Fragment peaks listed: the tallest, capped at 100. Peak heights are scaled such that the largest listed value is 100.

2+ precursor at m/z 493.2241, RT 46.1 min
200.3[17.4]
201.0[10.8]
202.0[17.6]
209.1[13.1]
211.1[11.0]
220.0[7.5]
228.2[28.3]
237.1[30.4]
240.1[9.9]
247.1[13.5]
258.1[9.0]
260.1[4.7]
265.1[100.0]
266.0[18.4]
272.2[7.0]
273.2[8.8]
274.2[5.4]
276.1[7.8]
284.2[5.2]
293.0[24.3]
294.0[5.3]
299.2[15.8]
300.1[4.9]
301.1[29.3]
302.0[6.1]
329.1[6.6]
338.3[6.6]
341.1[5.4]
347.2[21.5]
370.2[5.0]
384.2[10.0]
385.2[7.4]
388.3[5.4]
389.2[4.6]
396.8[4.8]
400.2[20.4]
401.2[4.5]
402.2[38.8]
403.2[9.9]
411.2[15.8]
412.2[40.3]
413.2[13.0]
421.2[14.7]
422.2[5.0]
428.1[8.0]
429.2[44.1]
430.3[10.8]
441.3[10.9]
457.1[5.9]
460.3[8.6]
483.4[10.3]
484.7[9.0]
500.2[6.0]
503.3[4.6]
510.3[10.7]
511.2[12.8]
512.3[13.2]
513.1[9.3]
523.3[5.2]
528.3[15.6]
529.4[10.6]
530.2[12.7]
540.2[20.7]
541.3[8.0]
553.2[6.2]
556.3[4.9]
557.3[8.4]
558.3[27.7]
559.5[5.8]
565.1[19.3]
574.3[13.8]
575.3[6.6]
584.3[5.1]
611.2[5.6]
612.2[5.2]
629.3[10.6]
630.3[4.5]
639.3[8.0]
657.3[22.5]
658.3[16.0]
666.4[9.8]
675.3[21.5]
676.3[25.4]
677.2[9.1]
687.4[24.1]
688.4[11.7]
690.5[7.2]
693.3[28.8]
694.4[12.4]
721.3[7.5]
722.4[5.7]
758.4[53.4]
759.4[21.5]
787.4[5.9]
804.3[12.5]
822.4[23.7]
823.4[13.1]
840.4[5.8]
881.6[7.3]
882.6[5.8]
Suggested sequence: YEQYHVF (0.95)
Theoretical neutral mass: 984.4341 Da
Precursor error: -0.5 ppm
Intensity explained: 28%
Bond coverage: 5 of 6
Observed mass: 984.434 Da
Peptide ends: one end was not made by the enzyme
Stretches of unproven order: V6-F7
Marked peaks: 247.1 (y2-H2O) | 265.1 (y2 or a2) | 293.0 (b2) | 347.2 (y5^2) | 384.2 (y3-H2O) | 402.2 (y3) | 421.2 (b3) | 422.2 (b3 13C) | 565.1 (y4) | 584.3 (b4) | 676.3 (y5-NH3) | 677.2 (y5-NH3 13C) | 693.3 (y5) | 694.4 (y5 13C) | 721.3 (b5) | 804.3 (y6-H2O) | 822.4 (y6) | 823.4 (y6 13C)

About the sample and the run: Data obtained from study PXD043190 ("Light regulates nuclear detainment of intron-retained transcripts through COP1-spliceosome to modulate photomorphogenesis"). This sample is of Arabidopsis thaliana origin. Sample details: genotype: DCS6 overexpression (YFP tag); treatment: immunoprecipitation bait DCS6 (YFP tag). The protein sample was treated with trypsin for digestion. Spectra were recorded on Orbitrap Fusion using HCD fragmentation. Fragments were measured at unit resolution, so match them within 0.5 m/z.